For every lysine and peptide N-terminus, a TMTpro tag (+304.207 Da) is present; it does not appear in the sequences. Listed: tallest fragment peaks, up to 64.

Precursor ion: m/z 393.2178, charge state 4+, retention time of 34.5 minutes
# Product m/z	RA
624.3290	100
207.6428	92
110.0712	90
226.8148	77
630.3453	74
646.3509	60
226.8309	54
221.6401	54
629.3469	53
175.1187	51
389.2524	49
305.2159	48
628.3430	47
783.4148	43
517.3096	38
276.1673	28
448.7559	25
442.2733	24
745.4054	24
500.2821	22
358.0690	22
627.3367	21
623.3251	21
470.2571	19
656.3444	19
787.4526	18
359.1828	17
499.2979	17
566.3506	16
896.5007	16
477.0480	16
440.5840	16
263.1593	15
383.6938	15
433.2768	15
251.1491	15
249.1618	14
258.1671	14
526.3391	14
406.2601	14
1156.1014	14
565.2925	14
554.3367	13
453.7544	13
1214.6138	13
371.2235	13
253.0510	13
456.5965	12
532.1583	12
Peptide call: HTMIHEQITR (secure)
Mods: only the fixed ones; Error: +0.2 ppm; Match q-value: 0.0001; Measured neutral mass: 1568.842 Da; Residues the ladder does not order: T2-M3
Fragment matches: 110.0712 [imm H]; 646.3509 [y5]; 221.6401 [b1(2+)]; 175.1187 [y1]; 389.2524 [y3]; 305.2159 [whole tag]; 628.3430 [y5-H2O]; 783.4148 [y6]; 517.3096 [y4]; 276.1673 [y2]; 448.7559 [y7(2+)]; 442.2733 [b1]; 500.2821 [y4-NH3]; 656.3444 [b3-H2O]; 787.4526 [b4]; 499.2979 [y4-H2O]; 896.5007 [y7]; 263.1593 [b2-H2O(2+)]; 383.6938 [y6-NH3(2+)]; 251.1491 [int. IH]; 453.7544 [b5-H2O(2+)]

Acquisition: Proteolysis was carried out with trypsin. What were the spectra measured on? Orbitrap Fusion Lumos.